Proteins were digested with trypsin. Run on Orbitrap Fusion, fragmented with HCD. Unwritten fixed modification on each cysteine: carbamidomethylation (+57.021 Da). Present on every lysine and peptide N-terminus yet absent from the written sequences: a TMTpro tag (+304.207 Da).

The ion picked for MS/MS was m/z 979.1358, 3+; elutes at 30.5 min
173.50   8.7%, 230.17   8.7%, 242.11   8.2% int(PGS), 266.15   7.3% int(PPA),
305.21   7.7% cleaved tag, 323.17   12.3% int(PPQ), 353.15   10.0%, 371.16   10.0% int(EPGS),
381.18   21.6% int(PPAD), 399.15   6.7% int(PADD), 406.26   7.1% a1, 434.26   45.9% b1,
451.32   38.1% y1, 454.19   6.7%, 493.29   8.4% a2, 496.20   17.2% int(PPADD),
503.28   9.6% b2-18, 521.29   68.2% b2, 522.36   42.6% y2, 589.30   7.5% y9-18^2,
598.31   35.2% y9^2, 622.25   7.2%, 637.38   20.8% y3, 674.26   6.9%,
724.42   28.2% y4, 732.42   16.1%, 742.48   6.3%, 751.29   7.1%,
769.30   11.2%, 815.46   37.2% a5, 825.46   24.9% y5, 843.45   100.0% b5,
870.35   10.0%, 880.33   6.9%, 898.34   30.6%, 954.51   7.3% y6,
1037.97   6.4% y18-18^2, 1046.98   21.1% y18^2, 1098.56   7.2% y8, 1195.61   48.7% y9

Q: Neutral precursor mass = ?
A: From (m/z − 1.00728) × 3 we get 2934.386 Da.

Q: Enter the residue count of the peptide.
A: Number of residues: 23.

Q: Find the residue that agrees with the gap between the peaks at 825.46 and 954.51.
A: Delta = 129.05; match: glutamate (E) (residue mass 129.04).

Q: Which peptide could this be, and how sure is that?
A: ESPPQPPADDGSEEPGSETSDAK
Probability: 0.99

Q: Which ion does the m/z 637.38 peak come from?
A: The ion y3 accounts for m/z 637.38: the last 3 residues (DAK), charge 1+.

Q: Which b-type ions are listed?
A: b1, b2 and b5.